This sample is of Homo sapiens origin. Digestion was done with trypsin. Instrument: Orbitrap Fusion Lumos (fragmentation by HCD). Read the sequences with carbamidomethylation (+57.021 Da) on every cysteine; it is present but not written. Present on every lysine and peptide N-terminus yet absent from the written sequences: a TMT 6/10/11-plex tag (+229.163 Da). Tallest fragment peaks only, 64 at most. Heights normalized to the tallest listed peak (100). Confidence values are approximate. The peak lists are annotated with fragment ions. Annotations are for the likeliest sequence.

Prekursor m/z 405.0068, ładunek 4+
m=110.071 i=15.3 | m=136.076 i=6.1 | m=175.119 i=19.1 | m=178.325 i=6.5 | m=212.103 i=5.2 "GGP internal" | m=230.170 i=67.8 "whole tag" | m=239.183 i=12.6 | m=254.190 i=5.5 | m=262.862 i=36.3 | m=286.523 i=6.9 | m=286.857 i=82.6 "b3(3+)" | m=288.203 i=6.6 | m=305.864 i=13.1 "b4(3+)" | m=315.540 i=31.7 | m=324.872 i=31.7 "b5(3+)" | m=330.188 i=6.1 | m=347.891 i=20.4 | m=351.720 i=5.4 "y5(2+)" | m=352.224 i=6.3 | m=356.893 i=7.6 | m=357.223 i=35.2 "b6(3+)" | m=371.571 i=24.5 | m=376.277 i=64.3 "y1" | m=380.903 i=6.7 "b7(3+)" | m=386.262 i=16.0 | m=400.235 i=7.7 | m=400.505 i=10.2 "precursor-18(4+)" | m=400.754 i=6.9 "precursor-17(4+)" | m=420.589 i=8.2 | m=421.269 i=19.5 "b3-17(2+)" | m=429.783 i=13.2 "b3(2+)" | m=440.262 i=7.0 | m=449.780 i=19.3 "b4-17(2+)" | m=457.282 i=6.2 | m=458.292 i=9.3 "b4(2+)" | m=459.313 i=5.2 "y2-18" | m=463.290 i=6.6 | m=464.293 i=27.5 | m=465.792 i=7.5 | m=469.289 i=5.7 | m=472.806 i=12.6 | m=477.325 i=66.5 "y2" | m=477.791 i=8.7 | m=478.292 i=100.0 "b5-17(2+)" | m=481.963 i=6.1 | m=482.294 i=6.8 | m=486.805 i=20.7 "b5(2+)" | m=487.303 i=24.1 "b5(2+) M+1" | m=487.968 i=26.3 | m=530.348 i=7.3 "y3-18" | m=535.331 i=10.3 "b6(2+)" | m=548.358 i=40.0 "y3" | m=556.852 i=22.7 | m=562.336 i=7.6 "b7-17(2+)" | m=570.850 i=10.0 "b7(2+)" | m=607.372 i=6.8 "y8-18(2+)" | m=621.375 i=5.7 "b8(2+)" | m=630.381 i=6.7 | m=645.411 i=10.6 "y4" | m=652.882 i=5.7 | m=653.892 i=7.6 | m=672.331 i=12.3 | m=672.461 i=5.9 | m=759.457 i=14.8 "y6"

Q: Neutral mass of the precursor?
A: A neutral mass of 1615.998 Da follows from (m/z − 1.00728) × 4.

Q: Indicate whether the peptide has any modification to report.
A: None.

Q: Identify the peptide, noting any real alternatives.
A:
- RKDGGPATK 0.99

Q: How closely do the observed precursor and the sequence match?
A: The mass error is +0.2 ppm, as the calculated m/z is 405.0067.